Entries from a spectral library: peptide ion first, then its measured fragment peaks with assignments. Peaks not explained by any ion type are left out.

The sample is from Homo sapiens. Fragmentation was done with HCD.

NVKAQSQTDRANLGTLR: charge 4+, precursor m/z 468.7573
558.809:10000 "y10++"
186.123:6377 "a2+"
446.271:4927 "y4+"
175.119:4878 "y1+"
450.772:4192 "y8++"
765.901:3667 "y14++"
614.327:3340 "y11-NH3++"
666.354:3010 "y12++"
508.286:2472 "y9++"
101.071:2245 "imm(Q)"
730.384:2172 "y13++"
622.839:2163 "y11++"
657.845:1898 "y12-NH3++"
389.251:1802 "y3+"
721.871:1581 "y13-NH3++"
325.187:1556 "b3-NH3+"
657.346:1548 "y12-H2O++"
550.298:1378 "y10-NH3++"
757.392:1376 "y14-NH3++"
744.435:1367 "y7+"
288.203:1326 "y2+"
200.103:1239 "int(AQ)"
214.118:1209 "b2+"
158.092:1068 "y1-NH3+"
549.808:1002 "y10-H2O++"
271.177:980 "y2-NH3+"
396.224:970 "b4-NH3+"
673.398:864 "y6+"
756.896:820 "y14-H2O++"
413.250:803 "b4+"
Estimated confidence: very strong, 99%

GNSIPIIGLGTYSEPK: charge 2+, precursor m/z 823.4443
1274.700:10000 "y12+"
241.093:8418 "b3-H2O+"
259.104:5703 "b3+"
951.478:4001 "y9+"
136.076:3682 "imm(Y)"
183.149:3245 "int(IP-CO)"
211.144:3203 "int(IP)"
1064.562:3008 "y10+"
172.072:2688 "b2+"
244.165:1831 "y2+"
129.103:1802 "y1-H2O+"
781.373:1716 "y7+"
354.177:1711 "b4-H2O+"
173.128:997 "int(SI-CO)"
231.110:865 "a3+"
381.251:858 "int(PIIG)"
147.113:822 "y1+"
637.852:803 "y12++"
623.303:681 "y5+"
324.229:657 "int(IPI)"
894.456:565 "y8+"
130.087:542 "y1-NH3+"
724.347:506 "y6+"
201.123:486 "int(SI)"
Estimated confidence: very strong, 99%

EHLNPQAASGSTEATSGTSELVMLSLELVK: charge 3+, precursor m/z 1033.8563
932.551:10000 "y8+"
688.424:8559 "y6+"
861.421:7436 "b8+"
1031.613:7030 "y9+"
494.239:6543 "b4+"
801.508:5600 "y7+"
1393.630:4566 "b14+"
1605.850:4544 "y15+"
1273.736:4506 "y11+"
1518.847:4386 "y14+"
790.383:4248 "b7+"
1360.773:4188 "y12+"
948.450:4128 "b9+"
1075.506:3948 "b22-H2O++"
380.193:3881 "b3+"
1144.705:3757 "y10+"
1322.581:2408 "b13+"
226.119:1921 "int(PQ)"
1494.654:1598 "b15+"
476.226:1555 "b4-H2O+"
1175.550:1473 "b12-H2O+"
969.441:1414 "b20-H2O++"
488.306:1407 "y4+"
870.396:1347 "b18++"
773.358:1300 "b7-NH3+"
330.165:1276 "int(SEL)"
359.264:1264 "y3+"
267.110:1181 "b2+"
652.797:1103 "b13-H2O++"
Estimated confidence: very strong, 99%

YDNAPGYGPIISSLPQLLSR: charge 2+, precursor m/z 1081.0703
713.430:10000 "y6+"
1000.575:9873 "y9+"
1380.818:9482 "y13+"
136.075:8706 "imm(Y)"
1323.797:6826 "y12+"
849.483:6289 "y16++"
393.139:5791 "b3+"
1113.660:4783 "y10+"
1697.956:4285 "y16+"
155.081:4146 "int(PG)"
318.144:3396 "int(PGY)"
279.097:3108 "b2+"
913.555:3035 "y8+"
585.301:2859 "int(PGYGPI)"
262.150:2593 "y2+"
375.165:2520 "int(PGYG)"
175.119:2502 "y1+"
464.177:2306 "b4+"
375.236:1897 "y3+"
781.309:1781 "b7+"
436.182:1775 "a4+"
127.086:1708 "int(PG-CO)"
226.118:1638 "int(PQ)"
826.521:1588 "y7+"
183.148:1495 "int(PI-CO)"
1600.910:1382 "y15+"
158.092:1311 "y1-NH3+"
600.240:1272 "b6-H2O+"
211.144:1208 "int(PI)"
268.165:1119 "int(GPI)"
1543.889:1094 "y14+"
101.071:1049 "imm(Q)"
301.115:1046 "int(DNA)"
Estimated confidence: very strong, 99%

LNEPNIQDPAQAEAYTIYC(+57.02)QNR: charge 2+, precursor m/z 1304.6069
568.270:10000 "b5+"
740.313:8569 "y5+"
1684.773:8301 "y14+"
212.102:6509 "int(PN)"
954.443:4951 "y7+"
577.252:4551 "y4+"
325.186:3408 "int(PNI)"
1388.629:3362 "y11+"
1188.544:3340 "y9+"
1799.792:3154 "y15+"
1117.506:2966 "y8+"
453.245:2666 "int(PNIQ)"
853.390:2546 "y6+"
1317.577:2412 "y10+"
551.246:2249 "b5-NH3+"
228.134:2206 "b2+"
357.175:2185 "b3+"
681.353:2142 "b6+"
1126.511:1978 "y19++"
436.217:1882 "b4-H2O+"
323.133:1746 "int(NEP-H2O)"
175.118:1366 "y1+"
289.161:1263 "y2+"
200.138:1173 "a2+"
924.442:806 "b8+"
341.143:768 "int(NEP)"
244.092:750 "int(NE)"
792.381:692 "b7-NH3+"
1927.844:660 "y16+"
340.150:645 "b3-NH3+"
664.330:628 "b6-NH3+"
417.217:519 "y3+"
809.408:502 "b7+"
723.283:498 "y5-NH3+"
368.191:475 "int(PAQA)"
Estimated confidence: very strong, 99%